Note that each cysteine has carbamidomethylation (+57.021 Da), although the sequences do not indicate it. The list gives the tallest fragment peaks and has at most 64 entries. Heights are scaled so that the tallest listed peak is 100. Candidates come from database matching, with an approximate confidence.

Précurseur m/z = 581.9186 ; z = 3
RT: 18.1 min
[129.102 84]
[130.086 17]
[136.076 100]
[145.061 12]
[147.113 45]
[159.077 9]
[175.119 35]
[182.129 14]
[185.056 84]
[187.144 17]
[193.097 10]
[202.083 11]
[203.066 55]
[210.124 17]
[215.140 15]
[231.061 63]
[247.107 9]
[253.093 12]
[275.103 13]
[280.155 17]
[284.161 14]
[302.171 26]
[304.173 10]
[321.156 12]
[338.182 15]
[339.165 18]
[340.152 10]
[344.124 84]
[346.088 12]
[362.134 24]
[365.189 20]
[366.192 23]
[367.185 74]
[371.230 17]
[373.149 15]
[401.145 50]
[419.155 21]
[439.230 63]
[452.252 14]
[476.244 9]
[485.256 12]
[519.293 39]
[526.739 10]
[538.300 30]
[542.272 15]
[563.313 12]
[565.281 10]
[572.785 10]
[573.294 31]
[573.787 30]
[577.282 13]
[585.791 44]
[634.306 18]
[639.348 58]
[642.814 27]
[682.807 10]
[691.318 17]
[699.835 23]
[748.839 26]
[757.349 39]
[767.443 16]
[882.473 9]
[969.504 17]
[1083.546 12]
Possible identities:
1. DDDNNSNSDKTVTYR [very strong]
Chemical formula: C68H106N22O32
Theoretical neutral mass: 1742.7343 Da
Precursor mass error: -0.2 ppm
Bond coverage: 13 of 14
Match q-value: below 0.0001
Residues whose order the peaks leave open: none
Matched peaks:
immonium Y 136.076
y(1) 175.119
int NS 202.083
a(2) 203.066
b(2) 231.061
int TVT-H2O 284.161
int TVT 302.171
y(2)-NH3 321.156
y(2) 338.182
int DNN 344.124
b(3) 346.088
y(3) 439.230
y(8)-H2O^2+ 476.244
y(8)^2+ 485.256
y(4) 538.300
y(9)^2+ 542.272
y(10)-NH3^2+ 577.282
y(10)^2+ 585.791
y(11)-NH3^2+ 634.306
y(5) 639.348
y(11)^2+ 642.814
y(12)-NH3^2+ 691.318
y(12)^2+ 699.835
y(13)-NH3^2+ 748.839
y(13)^2+ 757.349
y(6) 767.443
y(7) 882.473
y(8) 969.504
y(9) 1083.546

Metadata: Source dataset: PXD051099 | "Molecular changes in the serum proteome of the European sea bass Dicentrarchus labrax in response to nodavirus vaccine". Source species: Dicentrarchus labrax. Sample details: material: blood serum. The enzyme used for digestion was trypsin. The instrument in this experiment was Orbitrap Exploris 480.